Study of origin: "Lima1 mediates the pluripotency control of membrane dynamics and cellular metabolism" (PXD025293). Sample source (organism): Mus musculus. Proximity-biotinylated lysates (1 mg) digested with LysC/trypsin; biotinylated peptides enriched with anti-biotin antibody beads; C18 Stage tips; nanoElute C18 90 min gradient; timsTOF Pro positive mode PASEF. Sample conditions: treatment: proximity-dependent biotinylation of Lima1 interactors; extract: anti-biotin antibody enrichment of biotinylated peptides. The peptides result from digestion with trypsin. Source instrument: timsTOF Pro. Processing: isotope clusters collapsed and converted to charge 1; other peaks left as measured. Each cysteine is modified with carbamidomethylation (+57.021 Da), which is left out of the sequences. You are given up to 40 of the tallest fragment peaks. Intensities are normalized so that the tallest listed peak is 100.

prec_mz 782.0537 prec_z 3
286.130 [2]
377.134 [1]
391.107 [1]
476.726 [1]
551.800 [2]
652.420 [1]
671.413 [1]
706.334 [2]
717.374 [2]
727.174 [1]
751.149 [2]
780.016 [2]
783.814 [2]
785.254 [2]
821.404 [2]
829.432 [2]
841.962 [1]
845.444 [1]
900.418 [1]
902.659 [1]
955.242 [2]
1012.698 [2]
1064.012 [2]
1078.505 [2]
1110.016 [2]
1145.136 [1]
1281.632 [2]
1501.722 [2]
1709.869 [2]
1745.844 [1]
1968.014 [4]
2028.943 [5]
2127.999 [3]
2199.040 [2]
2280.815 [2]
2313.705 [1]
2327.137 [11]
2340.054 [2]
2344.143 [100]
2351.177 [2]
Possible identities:
  HPCFIIAE[-18.0106]IGQNHQGDIDVAK | 25%
Assigned peaks: 377.134 b_3-H2O; 717.374 y_7; 821.404 b_7-H2O; 845.444 y_8; 900.418 b_16^2; 1064.012 b_19^2; 1281.632 y_12